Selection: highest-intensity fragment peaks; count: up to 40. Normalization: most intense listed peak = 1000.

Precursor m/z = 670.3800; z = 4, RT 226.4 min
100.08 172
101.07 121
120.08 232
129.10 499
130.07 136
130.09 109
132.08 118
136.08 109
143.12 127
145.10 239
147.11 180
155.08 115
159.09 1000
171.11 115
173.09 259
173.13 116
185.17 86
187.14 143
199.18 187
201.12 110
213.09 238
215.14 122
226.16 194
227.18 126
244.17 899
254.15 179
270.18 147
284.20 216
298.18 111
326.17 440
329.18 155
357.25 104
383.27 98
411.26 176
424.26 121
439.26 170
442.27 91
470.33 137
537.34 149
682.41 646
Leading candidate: ATVGILITTIASKGELQNWPDLLPK
Est. probability: 0.90
Next best: none close
Modified residues: none
Chemical formula: C123H204N30O36
Source protein: Transportin-1 (TNPO1, Q92973)
Residues: 116-140
Protein's organism: Homo sapiens
Residues whose order the peaks leave open: A1-T2, V3-G4, L6-W19, P20-D21
Peaks accounted for:
100.08 172 (unassigned)
101.07 121 (imm(Q))
120.08 232 (unassigned)
129.10 499 (y1-H2O)
130.07 136 (unassigned)
130.09 109 (y1-NH3)
132.08 118 (unassigned)
136.08 109 (unassigned)
143.12 127 (int(GI-CO))
145.10 239 (a2)
147.11 180 (y1)
155.08 115 (b2-H2O)
159.09 1000 (imm(W))
171.11 115 (int(GI))
173.09 259 (b2)
173.13 116 (int(TV-CO))
185.17 86 (unassigned)
187.14 143 (int(IT-CO))
199.18 187 (int(IL-CO))
201.12 110 (int(TV))
213.09 238 (int(PD))
215.14 122 (int(IT))
226.16 194 (y2-H2O)
227.18 126 (int(IL))
244.17 899 (y2)
254.15 179 (b3-H2O)
270.18 147 (int(VGI))
284.20 216 (int(GIL))
298.18 111 (unassigned)
326.17 440 (int(PDL))
329.18 155 (b4)
357.25 104 (y3)
383.27 98 (int(VGIL))
411.26 176 (unassigned)
424.26 121 (b5-H2O)
439.26 170 (int(PDLL))
442.27 91 (b5)
470.33 137 (y4)
537.34 149 (b6-H2O)
682.41 646 (y6)

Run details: Species: Homo sapiens. Experimental condition: material: peripheral blood mononuclear cells; treatment: inflammatory stimulation plus dexamethasone; extract: cytoplasmic proteins. Protein cleavage by trypsin. Fragment ions were generated by HCD.